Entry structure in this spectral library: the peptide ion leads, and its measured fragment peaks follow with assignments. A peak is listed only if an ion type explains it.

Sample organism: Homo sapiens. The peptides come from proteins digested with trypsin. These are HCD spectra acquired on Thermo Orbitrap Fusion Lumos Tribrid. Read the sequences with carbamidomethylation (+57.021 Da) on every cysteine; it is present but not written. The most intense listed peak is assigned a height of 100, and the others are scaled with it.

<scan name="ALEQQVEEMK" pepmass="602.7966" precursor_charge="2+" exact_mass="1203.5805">
<peak_mz>86.096 101.071 102.055 129.102 130.086 147.113 157.133 185.128 201.122 229.118 240.098 257.125 258.108 259.092 278.153 358.160 389.187 407.196 437.218 486.219 518.228 536.239 635.309 745.352 746.342 763.370 874.401 891.427 1020.471</peak_mz>
<intensity>54 10 12 11 7 16 100 30 8 10 29 12 11 9 29 8 18 18 6 5 12 27 26 8 12 14 13 8 9</intensity>
<annotation>"imm(L/I)" "imm(Q)" "imm(E)" "y1-H2O" "y1-NH3" "y1" "a2" "b2" "internal-VE-CO" "internal-VE" "internal-EQ-H2O" "internal-QQ" "internal-EQ" "internal-EE" "y2" "internal-VEE" "y3-H2O" "y3" "y7-H2O^2" "internal-QVEE" "y4-H2O" "y4" "y5" "y6-H2O" "y6-NH3" "y6" "y7-NH3" "y7" "y8"</annotation>
</scan>
Chance of being right: 0.99

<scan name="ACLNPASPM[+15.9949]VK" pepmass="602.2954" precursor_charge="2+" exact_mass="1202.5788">
<peak_mz>86.096 129.102 130.086 133.043 147.113 204.080 232.075 246.180 256.129 344.163 345.159 373.199 388.162 426.273 459.199 490.270 500.219 513.303 577.302 599.281 648.338 681.392 727.377 745.390 795.433 859.443</peak_mz>
<intensity>47 34 13 6 15 23 100 6 9 7 16 20 10 42 9 58 7 15 22 10 15 62 7 66 12 12</intensity>
<annotation>"imm(L/I)" "y1-H2O" "y1-NH3" "imm(C(cam))" "y1" "a2" "b2" "y2" "internal-PAS" "internal-PM[+15.9949]V" "b3" "y7^2" "internal-CLN" "y4-CH4SO" "b4" "y4" "internal-PASPM[+15.9949]" "y5-CH4SO" "y5" "internal-PASPM[+15.9949]V" "y6" "y7-CH4SO" "y7-H2O" "y7" "y8-CH4SO" "y8"</annotation>
</scan>
Chance of being right: 0.99

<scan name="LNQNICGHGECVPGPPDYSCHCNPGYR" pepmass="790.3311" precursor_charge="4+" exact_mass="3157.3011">
<peak_mz>110.071 127.086 133.042 155.081 175.118 195.087 200.139 211.107 213.086 228.133 243.108 310.139 338.181 339.166 347.100 356.192 367.161 412.139 452.198 453.208 464.212 470.235 475.230 492.255 541.553 575.732 606.297 657.259 657.762 714.771 763.299 766.328 811.826 840.335 888.861 903.386 1063.416 1150.446 1283.515 1313.504 1428.545 1525.583</peak_mz>
<intensity>16 19 11 25 12 7 8 11 5 20 16 18 6 6 5 9 6 6 9 8 14 7 9 49 12 6 23 15 15 5 46 38 100 31 55 32 18 25 5 21 9 22</intensity>
<annotation>"imm(H)" "internal-PG-CO" "imm(C(cam))" "internal-PG" "y1" "internal-GH" "a2" "b2-NH3" "internal-PD" "b2" "internal-NQ" "internal-PPD" "y2" "b3-NH3" "internal-GEC" "b3" "internal-GPPD" "internal-HCN" "y7^2" "b4-NH3" "internal-PGPPD" "b4" "y4-NH3" "y4" "y13^3" "y9^2" "y5" "y10^2" "y10^2 isotope" "y11^2" "y12^2" "y6" "y13^2" "y14^2" "y15^2" "y7" "y8" "y9" "b11" "y10" "y11" "y12"</annotation>
</scan>
Chance of being right: 0.99